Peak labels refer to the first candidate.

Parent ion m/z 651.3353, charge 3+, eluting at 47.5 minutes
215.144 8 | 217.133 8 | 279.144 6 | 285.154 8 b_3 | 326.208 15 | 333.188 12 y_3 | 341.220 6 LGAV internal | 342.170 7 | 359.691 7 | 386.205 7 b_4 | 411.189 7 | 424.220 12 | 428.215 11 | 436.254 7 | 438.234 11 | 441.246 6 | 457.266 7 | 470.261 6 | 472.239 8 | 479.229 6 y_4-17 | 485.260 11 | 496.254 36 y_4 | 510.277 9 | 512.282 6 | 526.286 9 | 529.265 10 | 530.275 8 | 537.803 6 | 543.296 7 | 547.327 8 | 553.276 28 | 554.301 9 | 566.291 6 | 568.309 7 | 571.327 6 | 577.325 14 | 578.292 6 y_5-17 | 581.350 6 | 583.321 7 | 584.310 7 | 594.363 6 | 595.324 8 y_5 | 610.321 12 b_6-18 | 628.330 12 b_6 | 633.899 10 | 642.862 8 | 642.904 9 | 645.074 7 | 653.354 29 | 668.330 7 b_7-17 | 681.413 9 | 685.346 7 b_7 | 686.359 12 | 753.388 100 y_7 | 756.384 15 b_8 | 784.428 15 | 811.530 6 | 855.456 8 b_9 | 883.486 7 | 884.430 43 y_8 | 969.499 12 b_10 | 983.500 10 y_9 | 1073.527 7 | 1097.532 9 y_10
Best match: GQVTELGAVNVMTGVYTGR (99%)
Modified residues: none; Molecular formula: C83H138N24O28S; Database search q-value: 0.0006; Organism: Phocaeicola dorei; Observed mass: 1950.984 Da; Stretches of unproven order: G1-V3, E5-L6, T13-G14, T17-R19

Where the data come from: Sampled organism(s): Phocaeicola dorei CL02T00C15. Experimental condition: strain: CL02T00C15; medium: SAB+ broth. Cleavage enzyme: trypsin. Instrument of acquisition: timsTOF Pro.